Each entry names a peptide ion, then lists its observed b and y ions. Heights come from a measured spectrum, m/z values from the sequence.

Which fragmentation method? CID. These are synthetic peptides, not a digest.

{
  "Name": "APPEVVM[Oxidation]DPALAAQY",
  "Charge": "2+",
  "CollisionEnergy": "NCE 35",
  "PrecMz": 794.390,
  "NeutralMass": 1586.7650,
  "peak_list": [[310.14,409,"y2"],[381.18,227,"y3"],[395.19,182,"b4"],[452.21,182,"y4"],[494.26,272,"b5"],[565.30,136,"y5"],[593.33,227,"b6"],[733.39,227,"y7"],[740.36,409,"b7"],[848.41,182,"y8"],[855.39,272,"b8"],[995.45,182,"y9"],[1023.48,500,"b10"],[1094.52,227,"y10"],[1136.57,999,"b11"],[1193.59,91,"y11"],[1207.60,954,"b12"],[1278.64,999,"b13"]]
}

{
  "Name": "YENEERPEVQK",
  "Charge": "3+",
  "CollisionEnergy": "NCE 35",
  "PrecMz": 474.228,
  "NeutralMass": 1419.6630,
  "peak_list": [[293.11,100,"b2"],[378.72,20,"y6++"],[411.17,10,"b6++"],[443.24,130,"y7++"],[507.76,50,"y8++"],[536.20,20,"b4"],[564.79,999,"y9++"],[600.34,20,"y5"],[629.31,250,"y10++"],[637.79,20,"b10++"]]
}

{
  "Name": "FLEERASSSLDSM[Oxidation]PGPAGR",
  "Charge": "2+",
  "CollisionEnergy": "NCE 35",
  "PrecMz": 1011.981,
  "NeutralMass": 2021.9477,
  "peak_list": [[554.30,71,"y6"],[752.86,71,"y15++"],[788.37,571,"y8"],[817.38,143,"y16++"],[1235.59,999,"b11"],[1469.66,71,"b13"]]
}

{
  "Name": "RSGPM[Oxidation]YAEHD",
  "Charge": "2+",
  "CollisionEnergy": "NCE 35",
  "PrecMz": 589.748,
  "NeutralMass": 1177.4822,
  "peak_list": [[244.14,20,"b2"],[271.10,380,"y2"],[301.16,10,"b3"],[354.66,20,"b6++"],[390.18,30,"b7++"],[400.15,70,"y3"],[454.70,60,"b8++"],[468.18,20,"y8++"],[471.18,110,"y4"],[511.70,50,"y9++"],[523.23,999,"b9++"],[545.25,160,"b5"],[634.25,80,"y5"],[708.31,130,"b6"],[779.35,270,"b7"],[781.28,20,"y6"],[878.33,10,"y7"],[908.39,989,"b8"],[935.36,30,"y8"],[1022.39,30,"y9"]]
}

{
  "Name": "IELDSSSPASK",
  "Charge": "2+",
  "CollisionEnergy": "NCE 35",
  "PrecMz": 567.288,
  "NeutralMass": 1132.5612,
  "peak_list": [[234.14,11,"y2"],[243.13,382,"b2"],[245.14,22,"y5++"],[288.65,34,"y6++"],[356.22,90,"b3"],[402.23,112,"y4"],[446.22,90,"y9++"],[471.24,123,"b4"],[489.27,168,"y5"],[510.75,56,"y10++"],[558.28,763,"b5"],[576.30,101,"y6"],[645.31,45,"b6"],[663.33,213,"y7"],[732.34,56,"b7"],[778.36,326,"y8"],[891.44,999,"y9"],[900.43,34,"b9"],[987.46,34,"b10"],[1020.48,56,"y10"]]
}

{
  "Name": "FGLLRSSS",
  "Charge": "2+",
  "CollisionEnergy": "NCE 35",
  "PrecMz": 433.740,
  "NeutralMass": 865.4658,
  "peak_list": [[193.08,30,"y2"],[205.10,370,"b2"],[280.11,40,"y3"],[294.19,20,"b5++"],[318.18,400,"b3"],[331.70,310,"y6++"],[337.70,10,"b6++"],[360.21,40,"y7++"],[381.22,200,"b7++"],[549.30,999,"y5"],[587.37,170,"b5"],[662.38,519,"y6"],[674.40,80,"b6"],[719.40,430,"y7"],[761.43,130,"b7"]]
}

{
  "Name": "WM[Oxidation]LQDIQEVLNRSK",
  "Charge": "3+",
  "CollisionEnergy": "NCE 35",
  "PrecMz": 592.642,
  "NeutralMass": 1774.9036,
  "peak_list": [[252.65,150,"y4++"],[334.12,50,"b2"],[358.72,20,"y6++"],[423.25,10,"y7++"],[447.21,20,"b3"],[487.27,50,"y8++"],[504.29,30,"y4"],[543.82,160,"y9++"],[575.26,50,"b4"],[601.33,60,"y10++"],[617.37,50,"y5"],[665.36,190,"y11++"],[690.29,30,"b5"],[716.44,30,"y6"],[721.90,999,"y12++"],[771.89,20,"b12++"],[795.42,300,"y13++"],[803.38,20,"b6"],[815.41,40,"b13++"],[845.48,30,"y7"]]
}

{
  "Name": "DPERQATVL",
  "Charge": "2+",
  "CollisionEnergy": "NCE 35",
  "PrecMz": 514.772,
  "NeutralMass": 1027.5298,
  "peak_list": [[231.17,115,"y2"],[332.22,34,"y3"],[342.13,23,"b3"],[349.17,23,"b6++"],[399.69,149,"b7++"],[403.26,11,"y4"],[449.22,999,"b8++"],[457.26,46,"y8++"],[498.23,69,"b4"],[531.31,11,"y5"],[626.29,46,"b5"],[687.41,23,"y6"],[697.33,172,"b6"],[798.37,333,"b7"],[897.44,218,"b8"]]
}

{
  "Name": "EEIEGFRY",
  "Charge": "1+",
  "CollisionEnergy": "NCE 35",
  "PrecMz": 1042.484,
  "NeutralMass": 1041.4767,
  "peak_list": [[338.18,20,"y2"],[485.25,20,"y3"],[501.22,10,"b4"],[542.27,739,"y4"],[558.24,20,"b5"],[671.31,40,"y5"],[705.31,30,"b6"],[784.40,999,"y6"],[861.41,579,"b7"],[913.44,460,"y7"]]
}

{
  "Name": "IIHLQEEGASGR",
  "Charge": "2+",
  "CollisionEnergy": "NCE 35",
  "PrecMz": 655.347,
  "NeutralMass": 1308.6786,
  "peak_list": [[319.17,20,"y3"],[364.23,190,"b3"],[390.21,20,"y4"],[447.23,80,"y5"],[477.32,70,"b4"],[542.26,999,"y10++"],[576.27,80,"y6"],[598.80,80,"y11++"],[605.38,60,"b5"],[705.32,120,"y7"],[734.42,50,"b6"],[833.37,290,"y8"],[863.46,40,"b7"],[920.48,10,"b8"],[946.46,250,"y9"],[991.52,30,"b9"],[1083.52,70,"y10"]]
}

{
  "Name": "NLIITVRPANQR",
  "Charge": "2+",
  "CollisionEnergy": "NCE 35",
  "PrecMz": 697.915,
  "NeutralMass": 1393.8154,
  "peak_list": [[228.13,160,"b2"],[303.18,50,"y2"],[341.22,559,"b3"],[371.21,30,"y6++"],[405.76,30,"b7++"],[417.22,30,"y3"],[420.74,40,"y7++"],[454.30,80,"b4"],[471.27,70,"y8++"],[488.26,40,"y4"],[527.81,120,"y9++"],[546.83,20,"b10++"],[555.35,40,"b5"],[584.35,160,"y10++"],[585.31,999,"y5"],[610.86,40,"b11++"],[640.89,70,"y11++"],[654.42,80,"b6"],[741.41,70,"y6"],[810.52,460,"b7"],[840.48,60,"y7"],[907.57,70,"b8"],[941.53,80,"y8"],[978.61,50,"b9"],[1054.61,90,"y9"],[1092.65,90,"b10"],[1167.70,20,"y10"],[1220.71,230,"b11"]]
}

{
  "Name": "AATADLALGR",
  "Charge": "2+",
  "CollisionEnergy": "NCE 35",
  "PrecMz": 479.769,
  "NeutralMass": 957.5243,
  "peak_list": [[143.08,50,"b2"],[175.12,320,"y1"],[232.14,569,"y2"],[244.13,160,"b3"],[315.17,120,"b4"],[322.69,20,"y6++"],[345.22,549,"y3"],[358.21,140,"y7++"],[408.73,999,"y8++"],[416.26,749,"y4"],[430.19,200,"b5"],[444.25,140,"y9++"],[529.35,310,"y5"],[543.28,340,"b6"],[614.31,310,"b7"],[644.37,569,"y6"],[715.41,330,"y7"],[727.40,410,"b8"],[784.42,160,"b9"],[816.46,400,"y8"]]
}

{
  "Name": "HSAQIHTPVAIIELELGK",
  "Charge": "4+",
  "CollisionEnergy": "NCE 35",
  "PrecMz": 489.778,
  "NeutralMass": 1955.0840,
  "peak_list": [[204.13,60,"y2"],[280.18,30,"y5++"],[317.22,70,"y3"],[344.70,60,"y6++"],[348.19,30,"b10+++"],[385.88,140,"b11+++"],[401.24,490,"y7++"],[424.19,679,"b4"],[446.26,180,"y4"],[457.78,70,"y8++"],[466.59,490,"b13+++"],[473.95,50,"y13+++"],[504.28,110,"b14+++"],[511.64,10,"y14+++"],[521.78,420,"b10++"],[547.30,150,"b15+++"],[559.34,300,"y5"],[578.32,999,"b11++"],[584.99,150,"b16+++"],[604.00,100,"b17+++"],[607.02,40,"y17+++"],[634.86,360,"b12++"],[641.88,20,"y12++"],[688.39,490,"y6"],[699.38,300,"b13++"],[755.92,30,"b14++"],[801.47,140,"y7"],[820.44,50,"b15++"]]
}